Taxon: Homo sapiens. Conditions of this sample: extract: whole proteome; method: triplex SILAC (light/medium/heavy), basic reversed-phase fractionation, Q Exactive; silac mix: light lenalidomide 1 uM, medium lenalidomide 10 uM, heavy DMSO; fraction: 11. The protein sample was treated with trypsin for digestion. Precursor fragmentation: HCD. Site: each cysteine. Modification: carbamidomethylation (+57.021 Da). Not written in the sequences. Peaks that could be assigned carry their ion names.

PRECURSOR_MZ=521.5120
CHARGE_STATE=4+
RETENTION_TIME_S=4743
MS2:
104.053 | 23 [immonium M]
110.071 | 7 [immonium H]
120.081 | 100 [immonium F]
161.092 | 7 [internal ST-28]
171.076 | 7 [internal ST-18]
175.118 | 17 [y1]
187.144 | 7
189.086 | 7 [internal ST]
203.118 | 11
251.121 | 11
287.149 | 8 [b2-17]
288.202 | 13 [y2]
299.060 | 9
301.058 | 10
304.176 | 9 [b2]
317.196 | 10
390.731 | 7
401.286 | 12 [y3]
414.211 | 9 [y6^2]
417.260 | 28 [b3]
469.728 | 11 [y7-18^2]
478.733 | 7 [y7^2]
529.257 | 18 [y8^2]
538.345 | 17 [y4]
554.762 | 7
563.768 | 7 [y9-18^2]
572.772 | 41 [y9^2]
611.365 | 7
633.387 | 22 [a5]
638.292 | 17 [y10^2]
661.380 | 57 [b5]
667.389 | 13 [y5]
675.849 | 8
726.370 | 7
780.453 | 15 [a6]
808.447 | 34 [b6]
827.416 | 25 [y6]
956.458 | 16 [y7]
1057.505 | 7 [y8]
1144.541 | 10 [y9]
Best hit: FRIPFFMSTECEHLIR
Probability correct: 99%
Other candidates: none
Monoisotopic mass: 2082.0179 Da
Explained intensity: 86%
Backbone bonds with an ion: 13 of 15
Protein: Serine/threonine-protein kinase SIK3 (SIK3, Q9Y2K2)
Measured neutral mass: 2082.019 Da